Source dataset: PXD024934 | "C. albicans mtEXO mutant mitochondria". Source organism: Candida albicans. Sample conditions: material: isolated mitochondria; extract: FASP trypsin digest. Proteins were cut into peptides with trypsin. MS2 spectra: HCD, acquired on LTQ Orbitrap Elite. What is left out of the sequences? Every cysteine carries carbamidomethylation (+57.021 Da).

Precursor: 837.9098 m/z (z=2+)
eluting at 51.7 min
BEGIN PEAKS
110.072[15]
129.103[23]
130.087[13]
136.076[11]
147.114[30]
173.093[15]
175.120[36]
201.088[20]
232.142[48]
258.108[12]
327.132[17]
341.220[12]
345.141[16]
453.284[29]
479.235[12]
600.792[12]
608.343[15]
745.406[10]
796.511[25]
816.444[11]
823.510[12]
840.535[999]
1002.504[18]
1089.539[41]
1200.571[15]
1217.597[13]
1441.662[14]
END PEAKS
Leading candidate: AEGSLQSGEAHNFSIK
Assignment confidence: firm
PTMs: none | Formula: C71H111N21O26 | Monoisotopic mass: 1673.8009 Da | Explained intensity: 20% | Species: Candida albicans | Observed mass: 1673.805 Da | Order not fixed by the main ion series: A1-E2, G8-E9, N12-I15
Ions assigned: 110.072 H immonium, 129.103 y1-18, 130.087 y1-17, 147.114 y1, 173.093 a2, 201.088 b2, 258.108 b3, 327.132 b4-18, 345.141 b4, 600.792 y11-17(2+), 608.343 y5, 745.406 y6, 816.444 y7, 1002.504 y9, 1089.539 y10, 1200.571 y11-17, 1217.597 y11